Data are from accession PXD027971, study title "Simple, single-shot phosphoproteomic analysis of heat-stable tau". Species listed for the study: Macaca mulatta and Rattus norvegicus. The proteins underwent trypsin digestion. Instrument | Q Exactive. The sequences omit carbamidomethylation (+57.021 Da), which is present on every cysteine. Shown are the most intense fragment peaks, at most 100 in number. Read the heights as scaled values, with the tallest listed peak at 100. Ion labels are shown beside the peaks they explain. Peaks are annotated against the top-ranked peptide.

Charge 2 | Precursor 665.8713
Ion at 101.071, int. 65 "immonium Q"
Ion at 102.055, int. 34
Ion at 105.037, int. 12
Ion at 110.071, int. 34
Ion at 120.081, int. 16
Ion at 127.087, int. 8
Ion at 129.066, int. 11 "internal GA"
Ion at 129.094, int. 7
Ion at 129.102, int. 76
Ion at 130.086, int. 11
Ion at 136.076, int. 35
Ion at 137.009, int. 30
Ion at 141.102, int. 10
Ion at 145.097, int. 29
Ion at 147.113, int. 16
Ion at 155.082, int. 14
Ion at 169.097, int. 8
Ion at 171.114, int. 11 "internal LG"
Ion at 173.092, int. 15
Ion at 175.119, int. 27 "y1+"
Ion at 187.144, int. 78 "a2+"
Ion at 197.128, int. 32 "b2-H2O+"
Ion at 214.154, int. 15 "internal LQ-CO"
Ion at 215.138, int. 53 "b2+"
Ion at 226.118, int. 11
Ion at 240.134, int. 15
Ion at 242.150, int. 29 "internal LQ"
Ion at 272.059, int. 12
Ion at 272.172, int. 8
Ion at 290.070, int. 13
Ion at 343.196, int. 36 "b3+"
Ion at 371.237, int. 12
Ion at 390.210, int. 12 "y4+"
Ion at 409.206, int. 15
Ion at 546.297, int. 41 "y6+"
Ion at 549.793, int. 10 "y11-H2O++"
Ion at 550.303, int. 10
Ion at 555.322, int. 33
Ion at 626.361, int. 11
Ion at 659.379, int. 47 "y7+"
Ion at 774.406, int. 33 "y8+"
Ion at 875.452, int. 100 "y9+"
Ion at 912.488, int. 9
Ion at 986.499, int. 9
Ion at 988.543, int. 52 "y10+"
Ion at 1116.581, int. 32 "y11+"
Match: TLQITDLGVSGAR
Reliability: confident
PTMs: none | Monoisotopic mass: 1329.7252 Da | Precursor error: +2.1 ppm | Backbone bonds with an ion: 8 of 12 | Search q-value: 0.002 | Neutral mass: 1329.728 Da